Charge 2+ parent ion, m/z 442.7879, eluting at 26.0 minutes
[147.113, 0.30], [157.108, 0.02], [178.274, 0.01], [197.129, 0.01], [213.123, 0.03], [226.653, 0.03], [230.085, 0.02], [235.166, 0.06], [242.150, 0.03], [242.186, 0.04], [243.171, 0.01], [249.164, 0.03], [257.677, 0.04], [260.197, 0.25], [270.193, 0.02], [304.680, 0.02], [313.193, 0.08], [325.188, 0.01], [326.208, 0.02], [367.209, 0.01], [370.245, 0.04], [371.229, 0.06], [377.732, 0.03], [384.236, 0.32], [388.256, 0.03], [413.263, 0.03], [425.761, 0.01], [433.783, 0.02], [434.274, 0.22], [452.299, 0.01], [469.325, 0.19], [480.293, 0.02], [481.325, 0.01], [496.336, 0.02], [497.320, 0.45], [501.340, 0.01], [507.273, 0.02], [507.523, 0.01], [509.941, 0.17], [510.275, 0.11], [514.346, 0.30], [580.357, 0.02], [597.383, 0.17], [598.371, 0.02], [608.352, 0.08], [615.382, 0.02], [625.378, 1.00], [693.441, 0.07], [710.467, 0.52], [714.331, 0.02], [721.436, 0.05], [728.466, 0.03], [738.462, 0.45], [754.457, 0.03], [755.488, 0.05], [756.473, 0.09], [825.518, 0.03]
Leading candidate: RLNIQLK (99%)
PTMs: none | Chemical formula: C39H73N13O10 | Precursor mass error: +1.0 ppm | Intensity explained: 77% | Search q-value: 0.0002 | Order not shown by the fragments: none
Ions assigned: 147.11 y1, 260.20 y2, 388.26 y3, 501.34 y4, 615.38 y5, 728.47 y6, 270.19 b2, 384.24 b3, 497.32 b4, 249.16 b4(2+), 625.38 b5, 313.19 b5(2+), 738.46 b6, 242.19 y2-H2O, 243.17 y2-NH3, 370.25 y3-H2O, 371.23 y3-NH3, 367.21 b3-NH3, 480.29 b4-NH3, 608.35 b5-NH3, 304.68 b5-NH3(2+), 721.44 b6-NH3, 469.33 a4, 597.38 a5, 710.47 a6, 433.78 prec-H2O(2+), 434.27 prec-NH3(2+), 242.15 internal IQ

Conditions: Species listed for the study: Homo sapiens and Mus musculus. The peptides come from proteins digested with trypsin. MS instrument: Orbitrap Fusion Lumos | fragmentation: HCD.